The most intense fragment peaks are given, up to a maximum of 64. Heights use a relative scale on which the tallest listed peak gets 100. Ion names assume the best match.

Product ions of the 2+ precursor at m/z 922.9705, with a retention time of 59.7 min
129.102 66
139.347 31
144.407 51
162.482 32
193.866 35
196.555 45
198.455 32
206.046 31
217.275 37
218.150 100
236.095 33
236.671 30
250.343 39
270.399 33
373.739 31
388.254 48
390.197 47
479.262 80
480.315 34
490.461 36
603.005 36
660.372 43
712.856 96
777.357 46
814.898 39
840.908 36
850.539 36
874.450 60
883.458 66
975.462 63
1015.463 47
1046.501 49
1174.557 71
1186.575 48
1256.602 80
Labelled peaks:
- y2, 218.150
- y4, 390.197
- y8, 777.357
- y10, 1015.463
- y13, 1256.602
- b6, 660.372
- y1-H2O, 129.102
- b17-H2O^2, 840.908
Candidates:
* KVDFVAGLHTVC[+57.0215]GAGDAK [fairly high]
Mods: carbamidomethylation on C12
Precursor error: +0.7 ppm
Share of listed intensity explained: 28%
Backbone bonds with an ion: 6 of 17
From protein: Homogentisate 1,2-dioxygenase (HGD, A0A671WHY1)
Neutral mass: 1843.926 Da
Order taken from the database: K1-V5, G7-L8, H9-T10, V11-A14, G15-D16, A17-K18

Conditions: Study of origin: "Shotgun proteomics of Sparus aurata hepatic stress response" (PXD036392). Material from Sparus aurata was analysed. Conditions of this sample: material: liver; trial: hypoxia; time: 48 h. Protein digestion was performed with trypsin. The spectra were recorded on Q Exactive.